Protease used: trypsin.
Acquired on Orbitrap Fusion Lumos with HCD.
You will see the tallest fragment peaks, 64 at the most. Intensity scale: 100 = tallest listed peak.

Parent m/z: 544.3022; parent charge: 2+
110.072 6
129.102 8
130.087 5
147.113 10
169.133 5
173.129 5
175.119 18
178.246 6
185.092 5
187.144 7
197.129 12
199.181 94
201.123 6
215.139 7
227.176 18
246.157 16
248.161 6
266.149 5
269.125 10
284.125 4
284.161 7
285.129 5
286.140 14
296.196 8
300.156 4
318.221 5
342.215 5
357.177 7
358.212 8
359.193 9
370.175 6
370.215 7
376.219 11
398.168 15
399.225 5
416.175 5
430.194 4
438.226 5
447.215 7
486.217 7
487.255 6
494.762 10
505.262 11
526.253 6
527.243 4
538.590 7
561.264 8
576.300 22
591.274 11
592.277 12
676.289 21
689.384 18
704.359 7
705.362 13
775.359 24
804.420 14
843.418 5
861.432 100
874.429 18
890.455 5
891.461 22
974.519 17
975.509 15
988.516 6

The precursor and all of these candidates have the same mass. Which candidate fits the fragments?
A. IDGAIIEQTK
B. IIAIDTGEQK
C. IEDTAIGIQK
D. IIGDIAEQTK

D: IIGDIAEQTK. Compare the matched b and y ions: 7 for A, 4 for B, 2 for C and 10 for D.

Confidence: 99%
Peak assignments: y1 at 147.11, y2 at 248.16, y3 at 376.22, y4 at 505.26, y5 at 576.30, y6 at 689.38, y8 at 861.43, y9 at 974.52, b2 at 227.18, b4 at 399.23, y1-18 at 129.10, y1-17 at 130.09, y3-18 at 358.21, y3-17 at 359.19, y4-18 at 487.26, y8-18 at 843.42, a2 at 199.18, int. IGD at 286.14, int. DIA at 300.16, int. GDIA at 357.18, int. AEQT at 430.19
Probable second peptide in the scan: LTVVDEADAR, charge 2, m/z 544.78; its peaks: y1 at 175.12, b2 at 215.14, y2 at 246.16, y5 at 561.26, y6 at 676.29, y7 at 775.36, y8 at 874.43